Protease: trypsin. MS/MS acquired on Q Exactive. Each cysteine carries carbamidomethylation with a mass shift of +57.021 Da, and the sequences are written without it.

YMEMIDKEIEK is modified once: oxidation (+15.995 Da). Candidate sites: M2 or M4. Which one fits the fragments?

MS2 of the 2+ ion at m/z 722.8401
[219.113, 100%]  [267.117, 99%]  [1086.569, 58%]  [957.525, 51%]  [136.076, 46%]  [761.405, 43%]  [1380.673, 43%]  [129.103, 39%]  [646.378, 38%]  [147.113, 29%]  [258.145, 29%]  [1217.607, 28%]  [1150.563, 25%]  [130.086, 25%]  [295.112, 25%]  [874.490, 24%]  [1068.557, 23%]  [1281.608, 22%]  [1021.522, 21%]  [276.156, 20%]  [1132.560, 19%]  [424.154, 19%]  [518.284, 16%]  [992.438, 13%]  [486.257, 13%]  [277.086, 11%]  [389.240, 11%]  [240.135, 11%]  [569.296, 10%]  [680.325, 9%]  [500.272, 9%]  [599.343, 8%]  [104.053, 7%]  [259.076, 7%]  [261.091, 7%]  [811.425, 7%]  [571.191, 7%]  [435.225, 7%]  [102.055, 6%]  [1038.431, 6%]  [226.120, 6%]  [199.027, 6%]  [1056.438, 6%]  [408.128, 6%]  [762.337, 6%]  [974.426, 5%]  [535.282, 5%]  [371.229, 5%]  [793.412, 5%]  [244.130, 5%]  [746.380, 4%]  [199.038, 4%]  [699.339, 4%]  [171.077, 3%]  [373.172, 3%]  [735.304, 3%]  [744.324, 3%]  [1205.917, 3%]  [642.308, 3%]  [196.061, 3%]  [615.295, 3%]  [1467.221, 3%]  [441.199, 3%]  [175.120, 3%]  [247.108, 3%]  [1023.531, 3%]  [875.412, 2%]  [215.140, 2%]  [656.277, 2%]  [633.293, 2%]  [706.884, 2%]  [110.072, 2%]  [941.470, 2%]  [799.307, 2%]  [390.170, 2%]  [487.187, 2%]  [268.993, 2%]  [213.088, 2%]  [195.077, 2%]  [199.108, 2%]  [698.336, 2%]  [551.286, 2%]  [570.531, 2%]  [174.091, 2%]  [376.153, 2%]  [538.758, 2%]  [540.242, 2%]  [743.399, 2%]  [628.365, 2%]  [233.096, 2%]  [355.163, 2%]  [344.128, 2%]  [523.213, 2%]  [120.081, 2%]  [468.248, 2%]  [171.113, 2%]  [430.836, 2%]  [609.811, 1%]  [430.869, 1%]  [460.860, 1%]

With the modification on M4 there is a fit to b2 at 295.112, y8 at 1021.522 and y9 at 1150.563; with it on M2 there is not. YMEM(+15.99)IDKEIEK, modified at M4.

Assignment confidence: 0.99
Fragment annotation: 102.055 is Imm-E | 104.053 is Imm-M | 129.103 is y1-H2O | 130.086 is y1-NH3 | 136.076 is Imm-Y | 147.113 is y1 | 233.096 is int(ME-CO) | 244.130 is int(DK) | 258.145 is y2-H2O | 259.076 is int(EM(+15.99)-H2O) | 261.091 is int(ME) | 267.117 is a2 | 276.156 is y2 | 277.086 is int(EM(+15.99)) | 295.112 is b2 | 355.163 is int(DKE-H2O) | 371.229 is y3-H2O | 373.172 is int(DKE) | 376.153 is int(M(+15.99)ID) | 389.240 is y3 | 390.170 is int(EM(+15.99)I) | 408.128 is int(MEM(+15.99)) | 424.154 is b3 | 486.257 is int(IDKE) | 500.272 is y4-H2O | 518.284 is y4 | 571.191 is b4 | 628.365 is y5-H2O | 646.378 is y5 | 735.304 is b6-CH4SO | 743.399 is y6-H2O | 761.405 is y6 | 799.307 is b6 | 874.490 is y7 | 957.525 is y8-CH4SO | 992.438 is b8-CH4SO | 1021.522 is y8 | 1038.431 is b8-H2O | 1056.438 is b8 | 1086.569 is y9-CH4SO | 1132.560 is y9-H2O | 1150.563 is y9 | 1217.607 is y10-CH4SO | 1281.608 is y10